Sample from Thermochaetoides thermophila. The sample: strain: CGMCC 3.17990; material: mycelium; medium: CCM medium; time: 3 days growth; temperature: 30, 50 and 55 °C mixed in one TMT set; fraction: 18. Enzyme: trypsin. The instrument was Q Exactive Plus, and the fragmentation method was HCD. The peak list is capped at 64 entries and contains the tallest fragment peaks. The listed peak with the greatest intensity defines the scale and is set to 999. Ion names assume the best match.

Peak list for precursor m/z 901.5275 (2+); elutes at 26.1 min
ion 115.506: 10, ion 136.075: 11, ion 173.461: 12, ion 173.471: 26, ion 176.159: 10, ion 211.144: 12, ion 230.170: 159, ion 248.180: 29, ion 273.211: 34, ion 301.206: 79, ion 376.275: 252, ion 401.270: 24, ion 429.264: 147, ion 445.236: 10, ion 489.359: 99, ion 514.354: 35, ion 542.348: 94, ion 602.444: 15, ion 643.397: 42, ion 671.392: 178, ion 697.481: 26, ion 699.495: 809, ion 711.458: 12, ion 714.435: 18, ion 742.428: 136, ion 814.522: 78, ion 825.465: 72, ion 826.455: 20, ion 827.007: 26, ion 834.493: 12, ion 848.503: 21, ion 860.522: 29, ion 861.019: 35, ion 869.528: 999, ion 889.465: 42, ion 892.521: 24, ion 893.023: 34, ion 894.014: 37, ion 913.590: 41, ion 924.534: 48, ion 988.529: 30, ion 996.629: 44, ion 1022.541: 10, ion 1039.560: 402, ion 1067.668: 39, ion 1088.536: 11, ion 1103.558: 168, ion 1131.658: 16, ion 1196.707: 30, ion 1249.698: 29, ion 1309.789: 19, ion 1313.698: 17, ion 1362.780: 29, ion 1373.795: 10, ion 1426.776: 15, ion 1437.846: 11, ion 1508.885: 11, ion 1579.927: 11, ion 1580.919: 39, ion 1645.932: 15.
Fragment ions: 211.14 int. PL, 230.17 cleaved tag, 273.21 a1, 301.21 b1, 376.28 y1, 401.27 a2, 429.26 b2, 489.36 y2, 514.35 a3, 542.35 b3, 602.44 y3, 643.40 a4, 671.39 b4, 699.50 y4, 714.44 a5, 742.43 b5, 814.52 y5, 825.47 b6-CH4SO, 869.53 precursor-CH4SO++, 889.47 b6, 892.52 precursor-H2O++, 893.02 precursor-H2O++ M+1, 913.59 y6, 924.53 b7-CH4SO, 988.53 b7, 996.63 y7-CH4SO, 1039.56 b8-CH4SO, 1067.67 y8-CH4SO, 1103.56 b8, 1131.66 y8, 1196.71 y9-CH4SO, 1249.70 b10-CH4SO, 1309.79 y10-CH4SO, 1313.70 b10, 1362.78 b11-CH4SO, 1373.80 y10, 1426.78 b11, 1437.85 y11-CH4SO
Candidates:
1. (tmt)-AQLEAM(ox)VDPLIK(tmt) (near certain)
Explained intensity: 91%; Cleavages seen: 11 of 11; Protein match: Iron-sulfur cluster biogenesis chaperone, mitochondrial (CTHT_0033740, G0S5V3); Protein positions: 337-348; Measured neutral mass: 1801.040 Da; Order not fixed by the main ion series: none